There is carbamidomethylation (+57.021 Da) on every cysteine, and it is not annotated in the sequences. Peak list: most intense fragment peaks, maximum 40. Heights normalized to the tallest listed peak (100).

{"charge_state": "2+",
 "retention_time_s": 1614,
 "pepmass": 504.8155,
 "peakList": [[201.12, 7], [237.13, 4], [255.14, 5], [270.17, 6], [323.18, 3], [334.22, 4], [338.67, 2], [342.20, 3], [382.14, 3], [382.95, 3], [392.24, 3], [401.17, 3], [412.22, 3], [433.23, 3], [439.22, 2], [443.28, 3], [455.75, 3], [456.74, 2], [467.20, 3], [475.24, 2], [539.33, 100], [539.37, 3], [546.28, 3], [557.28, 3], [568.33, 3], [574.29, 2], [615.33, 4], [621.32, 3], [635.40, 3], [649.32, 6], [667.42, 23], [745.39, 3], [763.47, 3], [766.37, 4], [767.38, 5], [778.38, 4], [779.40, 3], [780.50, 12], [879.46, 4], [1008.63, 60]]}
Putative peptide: DILKPGLPR, fairly confident
Molecular formula: C46H81N13O12; Calculated monoisotopic mass: 1007.6128 Da; Error: +3.6 ppm; Explained intensity: 69%; Source protein: GTP pyrophosphokinase rsh (rsh, Q57E90); Location: 508-516; Residues whose order the peaks leave open: D1-I2, P5-R9
Fragment annotation: a2 201.12; y2-NH3 255.14; y5++ 270.17; y6++ 334.22; b3 342.20; y5 539.33; y6 667.42; y7 780.50; precursor 1008.63

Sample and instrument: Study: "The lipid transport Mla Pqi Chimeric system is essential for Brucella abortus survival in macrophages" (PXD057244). Organism: Brucella abortus. Cells lysed with DDM buffer and sonicated; avidin blocking; MpcA-StrepTag affinity purification on MagStrep XT beads; FASP tryptic digestion; LC-MS/MS on a timsTOF Pro. The proteins had been digested by trypsin. The instrument was timsTOF Pro.